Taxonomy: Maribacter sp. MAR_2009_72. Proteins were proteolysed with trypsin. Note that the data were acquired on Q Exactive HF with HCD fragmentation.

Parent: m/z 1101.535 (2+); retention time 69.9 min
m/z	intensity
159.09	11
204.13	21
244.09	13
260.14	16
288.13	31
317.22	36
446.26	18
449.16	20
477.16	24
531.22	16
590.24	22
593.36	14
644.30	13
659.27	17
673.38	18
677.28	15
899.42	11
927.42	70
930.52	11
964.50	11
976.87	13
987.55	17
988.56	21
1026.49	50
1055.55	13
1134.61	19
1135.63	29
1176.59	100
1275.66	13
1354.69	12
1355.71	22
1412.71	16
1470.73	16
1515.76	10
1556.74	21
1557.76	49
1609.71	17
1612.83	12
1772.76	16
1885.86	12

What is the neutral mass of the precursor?
2201.055 Da, calculated as (m/z − 1.00728) × 2.

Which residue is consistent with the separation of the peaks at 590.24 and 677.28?
A difference of 87.04 is observed; it matches serine (S), residue mass 87.03.

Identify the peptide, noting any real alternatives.
  (pyro)-QSDYISLHVPDQQDYILGK	99%

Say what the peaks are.
204.13 → y2
244.09 → int(DQ)
317.22 → y3
449.16 → a4
477.16 → b4
590.24 → b5
593.36 → y5
659.27 → b6-H2O
677.28 → b6
899.42 → a8
927.42 → b8
964.50 → y8
1026.49 → b9
1176.59 → y10
1275.66 → y11
1412.71 → y12
1609.71 → b14
1612.83 → y14
1772.76 → b15
1885.86 → b16